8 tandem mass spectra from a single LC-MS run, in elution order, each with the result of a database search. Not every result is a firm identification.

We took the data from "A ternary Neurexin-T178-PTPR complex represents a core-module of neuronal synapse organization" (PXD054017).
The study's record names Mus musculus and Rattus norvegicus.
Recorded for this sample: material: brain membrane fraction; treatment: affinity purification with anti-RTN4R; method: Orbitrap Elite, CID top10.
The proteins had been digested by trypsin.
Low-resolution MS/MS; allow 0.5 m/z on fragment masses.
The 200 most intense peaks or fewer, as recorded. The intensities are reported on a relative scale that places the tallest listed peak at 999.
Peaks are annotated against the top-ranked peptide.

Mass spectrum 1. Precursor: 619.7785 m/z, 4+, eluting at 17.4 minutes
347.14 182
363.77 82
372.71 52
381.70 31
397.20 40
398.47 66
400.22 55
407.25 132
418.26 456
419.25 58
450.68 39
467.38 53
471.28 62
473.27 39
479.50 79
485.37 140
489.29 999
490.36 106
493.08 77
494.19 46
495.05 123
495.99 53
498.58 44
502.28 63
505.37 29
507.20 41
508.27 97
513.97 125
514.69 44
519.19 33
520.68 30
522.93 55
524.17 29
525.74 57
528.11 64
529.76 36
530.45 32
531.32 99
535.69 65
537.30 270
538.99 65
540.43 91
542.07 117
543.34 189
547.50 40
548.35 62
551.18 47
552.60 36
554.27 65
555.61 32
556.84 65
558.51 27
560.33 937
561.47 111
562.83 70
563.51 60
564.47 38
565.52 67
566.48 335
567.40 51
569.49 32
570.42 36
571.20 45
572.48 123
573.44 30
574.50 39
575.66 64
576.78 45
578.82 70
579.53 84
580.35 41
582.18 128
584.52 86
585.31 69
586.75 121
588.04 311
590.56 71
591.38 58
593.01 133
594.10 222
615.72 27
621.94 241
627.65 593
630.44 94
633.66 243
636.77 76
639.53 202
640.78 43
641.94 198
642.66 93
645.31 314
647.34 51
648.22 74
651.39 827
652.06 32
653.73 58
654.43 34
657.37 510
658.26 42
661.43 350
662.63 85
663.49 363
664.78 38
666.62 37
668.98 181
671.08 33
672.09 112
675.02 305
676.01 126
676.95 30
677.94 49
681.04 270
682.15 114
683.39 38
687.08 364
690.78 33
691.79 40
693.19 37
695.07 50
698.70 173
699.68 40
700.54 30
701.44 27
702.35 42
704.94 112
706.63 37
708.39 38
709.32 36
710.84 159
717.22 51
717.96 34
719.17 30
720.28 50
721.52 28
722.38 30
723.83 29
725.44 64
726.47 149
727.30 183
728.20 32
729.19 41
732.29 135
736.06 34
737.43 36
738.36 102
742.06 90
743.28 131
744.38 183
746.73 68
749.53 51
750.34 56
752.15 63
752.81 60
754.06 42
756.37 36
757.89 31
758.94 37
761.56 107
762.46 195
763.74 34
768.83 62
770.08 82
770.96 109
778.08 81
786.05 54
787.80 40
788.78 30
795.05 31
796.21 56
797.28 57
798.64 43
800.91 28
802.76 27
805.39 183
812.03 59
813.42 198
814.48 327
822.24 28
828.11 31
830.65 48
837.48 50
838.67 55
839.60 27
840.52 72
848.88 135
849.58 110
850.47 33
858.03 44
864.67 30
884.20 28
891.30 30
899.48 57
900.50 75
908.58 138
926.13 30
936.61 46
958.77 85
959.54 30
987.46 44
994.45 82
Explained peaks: y3 at 347.14, y4 at 418.26, y5 at 489.29, y6 at 560.33, y7 at 661.43, y8 at 762.46, b3 at 397.20, b7 at 743.28, b14(2+) at 727.30, b15(2+) at 770.96, b16(2+) at 814.48, b18(2+) at 908.58, b20(2+) at 994.45, b20(3+) at 663.49, b21(3+) at 687.08, y6-NH3 or b16(3+) at 543.34, y8-H2O or b23(3+) at 744.38, y4 isotope at 419.25, y5 isotope at 490.36, y6 isotope at 561.47
Peptide matches:
* H[Carbamidomethyl]SDSGSDSKHDATASSSTTAAATAR: less likely
* [Carbamidomethyl]-HSDSGSDSKHDATASSSTTAAATAR: less likely
* HSDSGSD[Carbamidomethyl]SKHDATASSSTTAAATAR: less likely
* HSD[Carbamidomethyl]SGSDSKHDATASSSTTAAATAR: less likely

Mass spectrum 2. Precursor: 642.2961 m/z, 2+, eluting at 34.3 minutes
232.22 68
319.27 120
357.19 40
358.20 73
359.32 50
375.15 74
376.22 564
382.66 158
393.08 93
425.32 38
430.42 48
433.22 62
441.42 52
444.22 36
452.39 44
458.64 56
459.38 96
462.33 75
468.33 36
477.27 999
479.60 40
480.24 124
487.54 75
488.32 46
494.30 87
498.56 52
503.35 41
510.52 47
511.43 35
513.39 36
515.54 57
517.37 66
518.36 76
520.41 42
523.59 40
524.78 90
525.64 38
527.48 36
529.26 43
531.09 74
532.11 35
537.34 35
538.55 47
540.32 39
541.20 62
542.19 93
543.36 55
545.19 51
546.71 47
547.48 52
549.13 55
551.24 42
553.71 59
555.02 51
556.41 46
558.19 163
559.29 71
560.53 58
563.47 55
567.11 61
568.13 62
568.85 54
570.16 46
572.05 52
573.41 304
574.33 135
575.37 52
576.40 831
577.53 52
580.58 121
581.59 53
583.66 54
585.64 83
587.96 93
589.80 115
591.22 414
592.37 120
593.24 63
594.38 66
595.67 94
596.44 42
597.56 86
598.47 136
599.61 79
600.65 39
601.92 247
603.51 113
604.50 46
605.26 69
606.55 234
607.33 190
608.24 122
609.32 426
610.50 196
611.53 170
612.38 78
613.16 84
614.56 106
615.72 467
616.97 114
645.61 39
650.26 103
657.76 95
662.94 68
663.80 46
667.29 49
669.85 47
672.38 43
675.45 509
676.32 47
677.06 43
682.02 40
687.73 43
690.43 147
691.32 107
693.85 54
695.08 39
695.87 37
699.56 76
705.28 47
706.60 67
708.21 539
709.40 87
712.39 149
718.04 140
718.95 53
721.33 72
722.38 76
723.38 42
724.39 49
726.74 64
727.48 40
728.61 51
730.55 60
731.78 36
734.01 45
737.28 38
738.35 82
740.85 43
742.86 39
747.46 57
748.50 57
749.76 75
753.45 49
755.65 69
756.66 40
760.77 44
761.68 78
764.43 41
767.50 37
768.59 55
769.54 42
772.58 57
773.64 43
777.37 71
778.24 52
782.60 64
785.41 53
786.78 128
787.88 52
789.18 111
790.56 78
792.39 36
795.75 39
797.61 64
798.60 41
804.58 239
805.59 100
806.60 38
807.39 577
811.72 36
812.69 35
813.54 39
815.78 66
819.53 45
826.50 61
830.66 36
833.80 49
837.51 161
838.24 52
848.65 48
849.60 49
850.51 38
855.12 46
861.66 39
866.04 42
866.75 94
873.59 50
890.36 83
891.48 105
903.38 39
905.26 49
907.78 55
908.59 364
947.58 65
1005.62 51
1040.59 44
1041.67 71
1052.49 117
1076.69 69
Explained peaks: -
Peptide matches: no confident match

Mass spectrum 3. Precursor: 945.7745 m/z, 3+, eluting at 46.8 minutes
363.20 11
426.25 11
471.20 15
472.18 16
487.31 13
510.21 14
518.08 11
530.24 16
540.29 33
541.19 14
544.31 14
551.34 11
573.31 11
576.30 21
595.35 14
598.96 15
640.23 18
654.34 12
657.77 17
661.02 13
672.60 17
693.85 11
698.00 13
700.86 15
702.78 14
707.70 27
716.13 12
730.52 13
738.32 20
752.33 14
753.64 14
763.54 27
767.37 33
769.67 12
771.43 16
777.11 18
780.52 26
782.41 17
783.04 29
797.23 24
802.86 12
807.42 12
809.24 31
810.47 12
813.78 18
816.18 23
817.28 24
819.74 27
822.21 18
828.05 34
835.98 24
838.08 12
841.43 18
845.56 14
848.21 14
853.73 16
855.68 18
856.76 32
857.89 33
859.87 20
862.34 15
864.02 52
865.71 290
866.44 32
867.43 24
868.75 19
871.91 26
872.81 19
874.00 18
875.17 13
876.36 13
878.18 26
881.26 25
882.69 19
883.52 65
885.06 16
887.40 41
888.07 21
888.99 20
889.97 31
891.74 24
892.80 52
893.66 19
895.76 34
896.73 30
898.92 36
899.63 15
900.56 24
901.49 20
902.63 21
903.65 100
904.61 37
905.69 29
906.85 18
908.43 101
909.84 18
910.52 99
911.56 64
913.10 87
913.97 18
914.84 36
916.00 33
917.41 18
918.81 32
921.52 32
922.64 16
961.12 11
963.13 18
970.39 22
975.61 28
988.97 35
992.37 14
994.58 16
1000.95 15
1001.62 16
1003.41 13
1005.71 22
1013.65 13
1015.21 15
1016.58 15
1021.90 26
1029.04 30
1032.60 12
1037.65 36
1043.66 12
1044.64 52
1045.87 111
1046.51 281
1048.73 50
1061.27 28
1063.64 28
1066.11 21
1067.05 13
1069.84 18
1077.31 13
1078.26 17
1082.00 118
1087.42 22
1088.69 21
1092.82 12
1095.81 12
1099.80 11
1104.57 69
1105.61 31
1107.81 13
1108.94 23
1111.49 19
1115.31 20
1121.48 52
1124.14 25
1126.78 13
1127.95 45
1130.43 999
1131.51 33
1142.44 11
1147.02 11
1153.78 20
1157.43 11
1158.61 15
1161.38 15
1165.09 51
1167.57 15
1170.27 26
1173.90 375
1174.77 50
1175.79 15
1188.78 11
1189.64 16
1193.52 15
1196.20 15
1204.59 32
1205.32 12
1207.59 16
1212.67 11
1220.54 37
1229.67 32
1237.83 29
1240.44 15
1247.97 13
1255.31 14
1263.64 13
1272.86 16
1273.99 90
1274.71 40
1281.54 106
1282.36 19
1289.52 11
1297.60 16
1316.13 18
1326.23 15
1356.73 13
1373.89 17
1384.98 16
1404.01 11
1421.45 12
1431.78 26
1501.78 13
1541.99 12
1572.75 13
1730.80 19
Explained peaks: y9 at 1044.64, y12 at 1431.78, y15(2+) at 865.71, y18(2+) at 1046.51, y19(2+) at 1082.00, y20(2+) at 1130.43, y21(2+) at 1173.90, y23(2+) at 1281.54, b6 at 576.30, b24-H2O(2+) or b24-NH3(2+) at 1273.99
Peptide matches:
* SSVSQSPAPTYPSDSHYTSLEQN[Deamidated]VPR: more likely than not
* SSVSQSPAPTYPSDSHYTSLEQ[Deamidated]NVPR: less likely

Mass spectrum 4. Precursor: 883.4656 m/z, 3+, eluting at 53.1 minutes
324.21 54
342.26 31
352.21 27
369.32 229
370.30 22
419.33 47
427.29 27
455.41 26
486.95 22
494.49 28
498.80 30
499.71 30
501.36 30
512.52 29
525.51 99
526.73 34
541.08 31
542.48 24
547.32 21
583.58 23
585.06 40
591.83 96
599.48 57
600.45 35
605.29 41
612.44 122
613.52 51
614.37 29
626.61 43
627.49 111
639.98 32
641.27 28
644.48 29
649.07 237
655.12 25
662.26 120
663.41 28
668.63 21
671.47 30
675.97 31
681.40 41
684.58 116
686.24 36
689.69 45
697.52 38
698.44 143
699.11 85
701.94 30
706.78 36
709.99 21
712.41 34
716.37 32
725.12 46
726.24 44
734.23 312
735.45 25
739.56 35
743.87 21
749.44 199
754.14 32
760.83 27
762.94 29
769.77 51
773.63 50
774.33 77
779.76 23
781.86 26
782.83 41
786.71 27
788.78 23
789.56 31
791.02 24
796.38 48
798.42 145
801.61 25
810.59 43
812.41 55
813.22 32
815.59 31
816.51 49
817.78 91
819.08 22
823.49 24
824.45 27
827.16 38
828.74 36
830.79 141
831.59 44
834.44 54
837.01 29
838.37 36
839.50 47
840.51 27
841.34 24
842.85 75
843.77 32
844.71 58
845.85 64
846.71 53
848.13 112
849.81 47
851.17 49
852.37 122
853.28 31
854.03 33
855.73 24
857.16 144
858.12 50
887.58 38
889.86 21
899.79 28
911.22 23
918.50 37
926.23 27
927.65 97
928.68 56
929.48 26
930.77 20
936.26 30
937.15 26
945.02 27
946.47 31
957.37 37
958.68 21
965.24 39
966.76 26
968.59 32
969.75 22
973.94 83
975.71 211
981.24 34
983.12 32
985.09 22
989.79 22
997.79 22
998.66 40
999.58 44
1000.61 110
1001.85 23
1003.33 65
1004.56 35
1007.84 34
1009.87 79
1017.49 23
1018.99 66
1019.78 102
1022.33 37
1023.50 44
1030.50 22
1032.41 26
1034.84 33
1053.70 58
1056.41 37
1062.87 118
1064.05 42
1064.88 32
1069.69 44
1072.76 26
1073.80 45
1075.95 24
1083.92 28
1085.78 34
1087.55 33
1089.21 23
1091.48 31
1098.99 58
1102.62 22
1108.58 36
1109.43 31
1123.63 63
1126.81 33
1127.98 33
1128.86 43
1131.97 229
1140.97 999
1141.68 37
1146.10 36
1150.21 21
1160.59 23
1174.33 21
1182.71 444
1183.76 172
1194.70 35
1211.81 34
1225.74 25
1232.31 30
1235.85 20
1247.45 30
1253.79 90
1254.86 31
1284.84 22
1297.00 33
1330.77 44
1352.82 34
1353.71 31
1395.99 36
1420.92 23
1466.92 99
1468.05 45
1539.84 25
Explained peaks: y3 at 369.32, y4 at 525.51, y5 at 612.44, y6 at 798.42, y7 at 927.65, y10 at 1182.71, y10(2+) at 591.83, y11 at 1253.79, y11(2+) at 627.49, y12 at 1352.82, b7 at 697.52, b12 at 1225.74, b13(2+) at 649.07, b14(2+) at 698.44, b15 at 1466.92, b15(2+) at 734.23, b21(2+) at 1062.87, b22(2+) at 1140.97, b22-H2O(2+) at 1131.97, y3 isotope at 370.30, y7 isotope at 928.68, y10 isotope at 1183.76, y11 isotope at 1254.86, y12 isotope at 1353.71, b15 isotope at 1468.05
Peptide matches:
* VGSSLRPSLEAQAVAPSAEWSK[Formyl]PPR: highly likely
Modifications: formylation on K22
Formula: C116H186N34O37
From protein: Protein bassoon (Bsn, O88737)
Location: 740-764
Organism: Mus musculus

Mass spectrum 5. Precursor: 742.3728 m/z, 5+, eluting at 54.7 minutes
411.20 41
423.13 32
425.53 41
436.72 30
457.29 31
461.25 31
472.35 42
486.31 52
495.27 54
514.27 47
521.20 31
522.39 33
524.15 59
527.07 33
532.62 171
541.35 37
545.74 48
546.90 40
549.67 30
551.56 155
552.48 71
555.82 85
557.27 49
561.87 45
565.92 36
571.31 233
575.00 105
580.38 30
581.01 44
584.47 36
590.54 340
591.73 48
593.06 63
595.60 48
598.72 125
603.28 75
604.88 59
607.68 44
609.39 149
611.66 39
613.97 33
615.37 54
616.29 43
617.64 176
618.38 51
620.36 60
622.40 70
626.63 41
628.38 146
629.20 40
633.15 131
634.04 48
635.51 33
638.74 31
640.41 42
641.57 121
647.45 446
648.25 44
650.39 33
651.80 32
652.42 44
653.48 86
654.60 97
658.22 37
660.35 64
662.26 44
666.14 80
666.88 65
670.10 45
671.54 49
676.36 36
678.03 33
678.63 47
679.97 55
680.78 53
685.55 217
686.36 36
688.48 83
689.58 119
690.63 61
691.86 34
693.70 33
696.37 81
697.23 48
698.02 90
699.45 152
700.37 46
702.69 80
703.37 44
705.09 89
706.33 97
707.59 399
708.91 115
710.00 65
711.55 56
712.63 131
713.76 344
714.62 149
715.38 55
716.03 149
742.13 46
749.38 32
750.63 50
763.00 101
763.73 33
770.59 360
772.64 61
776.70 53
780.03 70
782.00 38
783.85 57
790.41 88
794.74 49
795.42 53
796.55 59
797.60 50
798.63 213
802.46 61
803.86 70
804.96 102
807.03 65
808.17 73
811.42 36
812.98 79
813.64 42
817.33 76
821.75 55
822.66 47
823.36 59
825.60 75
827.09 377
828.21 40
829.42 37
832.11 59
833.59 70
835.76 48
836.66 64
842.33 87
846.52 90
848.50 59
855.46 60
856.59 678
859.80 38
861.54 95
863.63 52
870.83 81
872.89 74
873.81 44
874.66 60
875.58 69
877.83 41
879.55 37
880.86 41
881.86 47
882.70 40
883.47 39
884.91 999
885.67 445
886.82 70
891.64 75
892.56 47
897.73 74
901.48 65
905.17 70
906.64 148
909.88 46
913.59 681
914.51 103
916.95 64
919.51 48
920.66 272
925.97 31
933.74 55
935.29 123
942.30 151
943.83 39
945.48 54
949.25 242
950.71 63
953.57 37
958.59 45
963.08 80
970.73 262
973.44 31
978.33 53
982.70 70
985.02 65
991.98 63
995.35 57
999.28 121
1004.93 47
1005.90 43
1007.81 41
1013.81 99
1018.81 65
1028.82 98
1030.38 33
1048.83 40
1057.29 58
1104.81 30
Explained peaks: y11(2+) at 551.56, y17(2+) at 856.59, y18(2+) at 884.91, y18(3+) at 590.54, y19(2+) at 920.66, y21(2+) at 1028.82, b5 at 618.38, b6 at 689.58, b7 at 790.41, b12(2+) at 713.76, b13(2+) at 770.59, b14(2+) at 827.09, b17(3+) at 647.45, b18(2+) at 999.28, b17(2+) or b28(3+) at 970.73, b6 isotope at 690.63
Peptide matches:
* RLPHNATTGYEE[Carbamidomethyl]LLSEAGPAEPTDSSGALQGGLRR: less likely
* RLPHNATTGYE[Carbamidomethyl]ELLSEAGPAEPTDSSGALQGGLRR: less likely
* RLPH[Carbamidomethyl]NATTGYEELLSEAGPAEPTDSSGALQGGLRR: less likely

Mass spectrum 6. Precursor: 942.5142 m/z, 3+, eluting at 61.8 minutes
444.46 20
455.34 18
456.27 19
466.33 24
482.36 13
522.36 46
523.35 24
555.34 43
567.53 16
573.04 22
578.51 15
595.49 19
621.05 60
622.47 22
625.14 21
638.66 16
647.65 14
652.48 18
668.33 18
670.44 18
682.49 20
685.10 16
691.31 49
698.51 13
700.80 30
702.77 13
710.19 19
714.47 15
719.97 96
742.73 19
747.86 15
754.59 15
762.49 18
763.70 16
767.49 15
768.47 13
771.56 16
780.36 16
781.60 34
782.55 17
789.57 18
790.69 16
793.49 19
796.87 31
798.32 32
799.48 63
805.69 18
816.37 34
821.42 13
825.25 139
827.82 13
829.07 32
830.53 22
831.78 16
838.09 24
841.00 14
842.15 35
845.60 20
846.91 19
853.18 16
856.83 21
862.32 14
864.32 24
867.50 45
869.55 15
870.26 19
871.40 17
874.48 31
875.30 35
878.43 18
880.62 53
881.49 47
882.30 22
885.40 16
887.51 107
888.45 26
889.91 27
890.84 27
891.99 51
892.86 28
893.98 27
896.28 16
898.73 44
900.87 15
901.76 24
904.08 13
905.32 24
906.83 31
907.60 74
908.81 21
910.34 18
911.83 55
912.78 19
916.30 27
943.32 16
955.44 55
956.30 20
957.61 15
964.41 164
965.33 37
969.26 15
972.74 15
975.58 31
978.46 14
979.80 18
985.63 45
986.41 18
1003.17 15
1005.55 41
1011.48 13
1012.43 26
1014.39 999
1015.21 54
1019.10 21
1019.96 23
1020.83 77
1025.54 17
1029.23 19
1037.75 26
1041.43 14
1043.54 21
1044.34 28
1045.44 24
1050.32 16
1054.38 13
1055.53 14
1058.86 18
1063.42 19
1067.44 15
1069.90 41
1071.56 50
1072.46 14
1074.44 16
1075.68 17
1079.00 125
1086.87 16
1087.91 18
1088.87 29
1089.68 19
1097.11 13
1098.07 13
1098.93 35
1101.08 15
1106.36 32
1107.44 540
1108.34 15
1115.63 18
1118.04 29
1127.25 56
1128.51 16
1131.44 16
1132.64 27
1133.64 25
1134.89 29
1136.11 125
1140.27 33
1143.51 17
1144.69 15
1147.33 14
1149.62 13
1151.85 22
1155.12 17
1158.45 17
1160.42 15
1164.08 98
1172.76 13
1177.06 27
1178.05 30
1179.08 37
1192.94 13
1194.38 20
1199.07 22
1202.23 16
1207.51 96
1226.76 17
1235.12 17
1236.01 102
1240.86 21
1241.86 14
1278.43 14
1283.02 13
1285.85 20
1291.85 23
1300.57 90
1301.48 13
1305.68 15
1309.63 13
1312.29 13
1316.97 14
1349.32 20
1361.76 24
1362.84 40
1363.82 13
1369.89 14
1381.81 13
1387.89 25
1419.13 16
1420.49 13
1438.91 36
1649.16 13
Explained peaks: y3 at 466.33, y5 at 622.47, y8 at 887.51, y13 at 1438.91, y13(2+) at 719.97, y15(2+) at 825.25, y19(2+) at 1014.39, y20(2+) at 1079.00, y21(2+) at 1107.44, y22(2+) at 1164.08, y23(2+) at 1207.51, y24(2+) at 1236.01, y25(2+) at 1300.57, b8 at 799.48, b14 at 1387.89, y8 isotope at 888.45
Peptide matches:
* LLEGSLGEPAPLPLPTPQQPPAGVPH[Carbamidomethyl]R: more likely than not

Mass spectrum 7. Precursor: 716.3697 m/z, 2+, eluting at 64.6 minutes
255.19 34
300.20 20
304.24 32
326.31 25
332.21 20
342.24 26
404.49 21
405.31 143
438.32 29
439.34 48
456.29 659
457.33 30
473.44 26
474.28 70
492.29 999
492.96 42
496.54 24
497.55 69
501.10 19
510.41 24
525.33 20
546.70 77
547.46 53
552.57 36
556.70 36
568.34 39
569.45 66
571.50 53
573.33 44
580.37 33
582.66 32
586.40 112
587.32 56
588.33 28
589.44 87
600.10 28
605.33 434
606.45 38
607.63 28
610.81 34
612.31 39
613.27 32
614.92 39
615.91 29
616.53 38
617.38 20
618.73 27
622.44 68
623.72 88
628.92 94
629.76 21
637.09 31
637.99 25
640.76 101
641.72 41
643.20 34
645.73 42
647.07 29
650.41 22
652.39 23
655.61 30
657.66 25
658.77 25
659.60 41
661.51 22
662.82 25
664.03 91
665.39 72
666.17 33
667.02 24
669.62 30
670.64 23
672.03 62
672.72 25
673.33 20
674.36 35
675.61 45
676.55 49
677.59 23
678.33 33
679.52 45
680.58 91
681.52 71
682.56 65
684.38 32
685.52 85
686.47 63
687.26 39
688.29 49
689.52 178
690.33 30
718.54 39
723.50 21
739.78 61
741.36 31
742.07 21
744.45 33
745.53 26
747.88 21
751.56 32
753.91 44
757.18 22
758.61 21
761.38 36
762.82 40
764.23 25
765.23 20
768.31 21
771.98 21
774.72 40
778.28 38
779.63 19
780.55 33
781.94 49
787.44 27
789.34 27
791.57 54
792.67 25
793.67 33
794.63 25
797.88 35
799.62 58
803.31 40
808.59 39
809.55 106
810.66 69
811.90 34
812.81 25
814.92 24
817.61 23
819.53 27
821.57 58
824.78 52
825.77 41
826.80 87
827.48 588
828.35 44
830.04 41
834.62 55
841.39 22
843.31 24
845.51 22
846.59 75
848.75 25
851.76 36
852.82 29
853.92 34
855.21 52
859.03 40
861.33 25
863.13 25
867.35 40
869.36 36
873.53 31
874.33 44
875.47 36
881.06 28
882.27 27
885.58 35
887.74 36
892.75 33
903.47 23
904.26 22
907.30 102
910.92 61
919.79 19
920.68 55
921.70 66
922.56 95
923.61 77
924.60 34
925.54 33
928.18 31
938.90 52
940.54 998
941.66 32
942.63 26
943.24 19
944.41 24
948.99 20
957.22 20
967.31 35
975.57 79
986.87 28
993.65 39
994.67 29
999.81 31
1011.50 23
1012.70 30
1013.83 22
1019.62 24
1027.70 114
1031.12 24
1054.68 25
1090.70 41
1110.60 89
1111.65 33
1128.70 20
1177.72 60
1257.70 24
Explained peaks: y2 at 304.24, y3 at 405.31, y4 at 492.29, y5 at 605.33, y8 at 975.57, y10(2+) at 589.44, b2 at 255.19, b3 at 342.24, b5 at 586.40, b7 at 827.48, b8 at 940.54, b9 at 1027.70, b10 at 1128.70, b11 at 1257.70, b5-H2O at 568.34, b7-H2O at 809.55, b8-H2O at 922.56, b10-H2O at 1110.60, y5 isotope at 606.45, b7-H2O isotope at 810.66, b7 isotope at 828.35, b8 isotope at 941.66
Peptide matches:
* [Formyl]-ILSDEQLLSTER: highly likely
Modifications: formylation on the N-terminus
Formula: C60H102N16O24

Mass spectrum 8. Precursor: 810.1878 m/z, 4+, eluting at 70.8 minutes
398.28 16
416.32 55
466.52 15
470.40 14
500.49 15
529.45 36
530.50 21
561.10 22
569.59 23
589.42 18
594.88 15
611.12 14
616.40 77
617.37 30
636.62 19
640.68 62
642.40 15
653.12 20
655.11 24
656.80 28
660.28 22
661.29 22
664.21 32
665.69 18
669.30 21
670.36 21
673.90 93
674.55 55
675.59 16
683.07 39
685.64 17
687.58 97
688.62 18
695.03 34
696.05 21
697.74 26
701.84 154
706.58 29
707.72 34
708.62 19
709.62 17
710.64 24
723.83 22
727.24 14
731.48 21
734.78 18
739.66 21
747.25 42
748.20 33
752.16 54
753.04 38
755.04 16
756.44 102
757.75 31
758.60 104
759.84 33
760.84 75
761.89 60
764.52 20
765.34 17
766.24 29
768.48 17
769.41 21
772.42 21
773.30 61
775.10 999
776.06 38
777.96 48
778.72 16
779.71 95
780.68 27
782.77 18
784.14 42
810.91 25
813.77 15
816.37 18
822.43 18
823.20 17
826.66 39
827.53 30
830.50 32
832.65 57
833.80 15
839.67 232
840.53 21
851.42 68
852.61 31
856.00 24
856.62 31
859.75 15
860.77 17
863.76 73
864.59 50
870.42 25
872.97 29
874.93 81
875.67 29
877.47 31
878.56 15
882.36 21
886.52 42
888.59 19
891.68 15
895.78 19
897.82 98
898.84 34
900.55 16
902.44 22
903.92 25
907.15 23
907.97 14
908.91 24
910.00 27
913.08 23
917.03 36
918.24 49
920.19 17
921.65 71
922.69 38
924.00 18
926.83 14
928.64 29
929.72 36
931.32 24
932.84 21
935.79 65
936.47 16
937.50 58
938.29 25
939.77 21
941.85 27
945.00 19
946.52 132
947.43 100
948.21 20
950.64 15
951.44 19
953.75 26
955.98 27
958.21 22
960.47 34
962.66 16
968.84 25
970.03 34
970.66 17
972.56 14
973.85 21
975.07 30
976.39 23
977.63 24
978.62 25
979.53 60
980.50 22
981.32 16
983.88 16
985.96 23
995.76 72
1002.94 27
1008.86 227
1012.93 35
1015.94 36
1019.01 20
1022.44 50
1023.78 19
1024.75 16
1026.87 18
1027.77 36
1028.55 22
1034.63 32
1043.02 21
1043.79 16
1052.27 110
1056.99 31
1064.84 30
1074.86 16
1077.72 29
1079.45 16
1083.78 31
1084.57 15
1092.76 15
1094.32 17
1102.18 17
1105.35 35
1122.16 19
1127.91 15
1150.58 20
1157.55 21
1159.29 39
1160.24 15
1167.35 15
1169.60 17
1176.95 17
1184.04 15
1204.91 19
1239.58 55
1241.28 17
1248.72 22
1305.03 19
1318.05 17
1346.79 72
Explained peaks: y3 at 416.32, y4 at 529.45, y6 at 687.58, y7 at 758.60, y8 at 921.65, y9 at 1034.63, y12(2+) at 673.90, y28(3+) at 1008.86, b18(2+) at 946.52, y6 isotope at 688.62, y8 isotope at 922.69
Peptide matches:
* TLPSPPPEEAH[Carbamidomethyl]LPLAGQVPSQLYAASLLQR: less likely
* [Carbamidomethyl]-TLPSPPPEEAHLPLAGQVPSQLYAASLLQR: less likely
* TLPSPPPE[Carbamidomethyl]EAHLPLAGQVPSQLYAASLLQR: less likely
* TLPSPPPEE[Carbamidomethyl]AHLPLAGQVPSQLYAASLLQR: less likely